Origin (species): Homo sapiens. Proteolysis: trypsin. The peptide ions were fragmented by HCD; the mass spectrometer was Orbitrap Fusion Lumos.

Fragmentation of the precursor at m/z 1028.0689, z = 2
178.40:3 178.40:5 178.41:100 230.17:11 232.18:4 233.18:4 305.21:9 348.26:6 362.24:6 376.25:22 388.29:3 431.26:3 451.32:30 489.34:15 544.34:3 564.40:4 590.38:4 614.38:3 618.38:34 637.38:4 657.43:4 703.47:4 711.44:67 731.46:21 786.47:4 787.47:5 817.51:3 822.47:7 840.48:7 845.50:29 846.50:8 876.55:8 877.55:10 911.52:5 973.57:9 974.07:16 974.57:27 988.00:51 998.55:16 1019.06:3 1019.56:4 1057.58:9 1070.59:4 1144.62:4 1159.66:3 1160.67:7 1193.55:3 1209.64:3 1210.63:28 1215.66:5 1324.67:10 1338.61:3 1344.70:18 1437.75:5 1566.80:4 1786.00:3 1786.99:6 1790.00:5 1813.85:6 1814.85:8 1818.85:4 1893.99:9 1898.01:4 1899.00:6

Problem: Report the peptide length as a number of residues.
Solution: 13 residues.

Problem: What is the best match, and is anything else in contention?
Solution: (+304.21)-AIEINPDSAQ(+0.98)PYK(+304.21)
Confidence: 0.99

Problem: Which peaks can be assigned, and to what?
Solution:
305.21	cleaved tag
348.26	a1
376.25	b1
451.32	y1
489.34	b2
590.38	a3
614.38	y2
618.38	b3
703.47	a4
711.44	y3
731.46	b4
817.51	a5
822.47	y4-H2O
840.48	y4
845.50	b5
911.52	y5
998.55	y6
1019.06	prec-H2O²⁺
1019.56	prec-NH3²⁺
1057.58	b7
1144.62	b8
1210.63	y8
1215.66	b9
1324.67	y9
1344.70	b10
1437.75	y10
1566.80	y11

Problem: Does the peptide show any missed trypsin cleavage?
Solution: No missed cleavages.

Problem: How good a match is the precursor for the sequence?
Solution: Computed m/z 1028.0663, giving +2.5 ppm error.

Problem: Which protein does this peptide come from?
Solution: Putative protein FAM10A4 (ST13P4, Q8IZP2), residues 170 to 182; the same sequence is also encoded elsewhere (other genes: 2).